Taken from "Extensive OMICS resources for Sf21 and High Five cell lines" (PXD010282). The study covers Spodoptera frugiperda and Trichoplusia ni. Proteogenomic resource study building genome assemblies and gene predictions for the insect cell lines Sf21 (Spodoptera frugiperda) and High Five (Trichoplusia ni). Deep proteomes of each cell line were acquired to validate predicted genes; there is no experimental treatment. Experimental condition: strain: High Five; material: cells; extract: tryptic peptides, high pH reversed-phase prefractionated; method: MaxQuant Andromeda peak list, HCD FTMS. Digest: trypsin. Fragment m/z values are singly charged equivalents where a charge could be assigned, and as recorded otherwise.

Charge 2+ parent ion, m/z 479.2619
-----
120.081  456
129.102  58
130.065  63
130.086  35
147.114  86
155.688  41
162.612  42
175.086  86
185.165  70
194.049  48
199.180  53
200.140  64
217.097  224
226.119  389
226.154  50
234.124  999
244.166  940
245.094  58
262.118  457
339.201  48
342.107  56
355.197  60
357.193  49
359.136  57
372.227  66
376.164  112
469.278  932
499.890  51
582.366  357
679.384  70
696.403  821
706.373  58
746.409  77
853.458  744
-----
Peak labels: y1 at 147.114 | y2 at 244.166 | y3 at 372.227 | y4 at 469.278 | y5 at 582.366 | y6 at 696.403 | b2 at 262.118 | b3 at 376.164 | y1-18 at 129.102 | y1-17 at 130.086 | y2-18 at 226.154 | y3-17 at 355.197 | y6-17 at 679.384 | b2-17 at 245.094 | b3-17 at 359.136 | a2 at 234.124 | int(PQ) at 226.119 | int(LPQ) at 339.201 | immonium F at 120.081
Rank 1: NFNLPQPK (99%)
PTMs: none; Calculated monoisotopic mass: 956.5080 Da; Backbone bonds with an ion: 6 of 7; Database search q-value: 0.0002; Neutral mass: 956.509 Da; Residues whose order the peaks leave open: N1-F2